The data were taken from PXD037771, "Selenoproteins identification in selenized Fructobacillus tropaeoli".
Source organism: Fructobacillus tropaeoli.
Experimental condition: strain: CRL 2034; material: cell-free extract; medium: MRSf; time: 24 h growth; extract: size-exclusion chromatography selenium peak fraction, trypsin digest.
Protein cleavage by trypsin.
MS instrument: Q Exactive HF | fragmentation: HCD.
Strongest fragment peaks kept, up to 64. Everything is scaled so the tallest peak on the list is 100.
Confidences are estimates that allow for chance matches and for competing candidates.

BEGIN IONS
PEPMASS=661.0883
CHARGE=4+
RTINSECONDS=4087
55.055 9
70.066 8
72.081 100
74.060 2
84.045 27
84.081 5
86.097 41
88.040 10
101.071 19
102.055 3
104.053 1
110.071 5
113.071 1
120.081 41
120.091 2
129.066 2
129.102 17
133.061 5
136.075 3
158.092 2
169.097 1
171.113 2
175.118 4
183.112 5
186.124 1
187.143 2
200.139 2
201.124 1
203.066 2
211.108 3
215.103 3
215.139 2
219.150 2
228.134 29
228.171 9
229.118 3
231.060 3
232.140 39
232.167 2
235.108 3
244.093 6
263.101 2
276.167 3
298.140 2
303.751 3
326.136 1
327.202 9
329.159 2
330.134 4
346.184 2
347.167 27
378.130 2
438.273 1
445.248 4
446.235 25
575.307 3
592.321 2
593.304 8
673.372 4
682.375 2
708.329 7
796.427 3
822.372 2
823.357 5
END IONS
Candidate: LNVKPLMSHELTLDQVDDFVN(deam)GR (prob. 0.99)
PTMs: deamidation on N21; Calculated mass: 2640.3218 Da; Share of listed intensity explained: 87%
What each peak is: immonium P = 70.066; immonium V = 72.081; immonium T = 74.060; immonium E-H2O = 84.045; immonium K-NH3 = 84.081; immonium L/I = 86.097; immonium D = 88.040; immonium Q = 101.071; immonium E = 102.055; immonium M = 104.053; immonium H = 110.071; immonium F = 120.081; y1-NH3 = 158.092; y1 = 175.118; int. LT-CO = 187.143; a2 = 200.139; int. LD-CO = 201.124; int. DD-CO = 203.066; b2-NH3 = 211.108; int. VD = 215.103; int. LT = 215.139; b4-H2O^2 = 219.150; b2 = 228.134; int. VK = 228.171; int. LD = 229.118; int. DD = 231.060; y2 = 232.140; int. DF-CO = 235.108; int. DQ = 244.093; int. DF = 263.101; b3 = 327.202; y3-H2O = 329.159; y3 = 347.167; int. DDF = 378.130; b4-NH3 = 438.273; y4 = 446.235; b10^2 = 575.307; y5 = 593.304; b12-H2O^2 = 673.372; b12^2 = 682.375; y6 = 708.329; b14^2 = 796.427; y7 = 823.357